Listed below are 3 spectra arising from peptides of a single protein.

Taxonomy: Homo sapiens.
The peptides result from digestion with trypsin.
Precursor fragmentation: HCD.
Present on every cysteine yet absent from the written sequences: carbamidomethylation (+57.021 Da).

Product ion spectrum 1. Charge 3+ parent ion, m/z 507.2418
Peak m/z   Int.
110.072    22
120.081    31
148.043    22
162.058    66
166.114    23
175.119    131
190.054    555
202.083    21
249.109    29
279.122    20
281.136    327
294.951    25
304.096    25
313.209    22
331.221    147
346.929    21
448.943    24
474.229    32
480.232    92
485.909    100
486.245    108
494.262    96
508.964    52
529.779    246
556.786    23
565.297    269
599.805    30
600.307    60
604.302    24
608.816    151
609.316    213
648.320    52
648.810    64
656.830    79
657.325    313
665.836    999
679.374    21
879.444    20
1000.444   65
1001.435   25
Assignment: [Acetyl]-M[Oxidation]NSAAGFSHLDRR (very strong)
Annotated peaks:
  110.07 imm H
  120.08 imm F
  162.06 a1
  166.11 y2(2+)
  175.12 y1
  190.05 b1
  202.08 NS internal
  304.10 b2
  313.21 y2-H2O
  331.22 y2
  485.91 precursor-CH4SO(3+)
  486.25 precursor-CH4SO(3+) iso1
  494.26 y8(2+)
  529.78 y9(2+)
  556.79 y10-NH3(2+)
  565.30 y10(2+)
  599.81 y11-H2O(2+)
  600.31 y11-NH3(2+)
  608.82 y11(2+)
  609.32 y11(2+) iso1
  656.83 y12-H2O(2+)
  657.33 y12-NH3(2+)
  665.84 y12(2+)

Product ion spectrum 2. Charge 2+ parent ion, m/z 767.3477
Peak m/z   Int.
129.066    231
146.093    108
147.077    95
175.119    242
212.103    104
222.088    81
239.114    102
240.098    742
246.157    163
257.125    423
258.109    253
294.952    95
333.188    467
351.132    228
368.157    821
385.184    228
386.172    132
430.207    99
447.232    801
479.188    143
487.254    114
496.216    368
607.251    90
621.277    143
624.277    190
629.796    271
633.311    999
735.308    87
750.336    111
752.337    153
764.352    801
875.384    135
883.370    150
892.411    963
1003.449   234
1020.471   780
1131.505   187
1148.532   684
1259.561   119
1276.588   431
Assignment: EQQQQQMWNSAR (very strong)
Annotated peaks:
  175.12 y1
  240.10 b2-H2O
  246.16 y2
  257.13 QQ internal
  258.11 b2
  333.19 y3
  368.16 b3-H2O
  385.18 QQQ internal
  386.17 b3
  430.21 y4-NH3
  447.23 y4
  496.22 b4-H2O
  624.28 b5-H2O
  629.80 y10-H2O(2+)
  633.31 y5
  752.34 b6-H2O
  764.35 y6
  875.38 y7-NH3
  883.37 b7-H2O
  892.41 y7
  1003.45 y8-NH3
  1020.47 y8
  1131.51 y9-NH3
  1148.53 y9
  1259.56 y10-NH3
  1276.59 y10

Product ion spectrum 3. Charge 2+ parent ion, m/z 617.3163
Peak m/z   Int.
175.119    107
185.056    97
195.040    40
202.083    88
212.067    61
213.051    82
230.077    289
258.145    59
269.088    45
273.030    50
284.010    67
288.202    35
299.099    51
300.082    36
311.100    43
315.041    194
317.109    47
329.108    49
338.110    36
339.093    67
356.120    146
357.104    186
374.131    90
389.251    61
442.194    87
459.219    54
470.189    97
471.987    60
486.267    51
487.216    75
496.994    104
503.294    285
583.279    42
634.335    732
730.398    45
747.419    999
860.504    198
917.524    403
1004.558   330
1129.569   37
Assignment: DNSGLLMNTLR (very strong)
Annotated peaks:
  175.12 y1
  202.08 a2
  212.07 b2-H2O
  213.05 b2-NH3
  230.08 b2
  258.15 SGL internal
  288.20 y2
  299.10 b3-H2O
  300.08 b3-NH3
  317.11 b3
  356.12 b4-H2O
  357.10 b4-NH3
  374.13 b4
  389.25 y3
  459.22 a5
  470.19 b5-NH3
  486.27 y4-NH3
  487.22 b5
  503.29 y4
  583.28 b6-NH3
  634.34 y5
  730.40 y6-NH3
  747.42 y6
  860.50 y7
  917.52 y8
  1004.56 y9

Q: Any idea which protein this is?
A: ELL-associated factor 2 (EAF2, Q96CJ1).

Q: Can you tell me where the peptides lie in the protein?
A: MNSAAGFSHLDRR (1-13), EQQQQQMWNSAR (125-136), DNSGLLMNTLR (236-246).

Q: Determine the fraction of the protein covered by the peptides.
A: 36 of 260 residues; coverage 14%.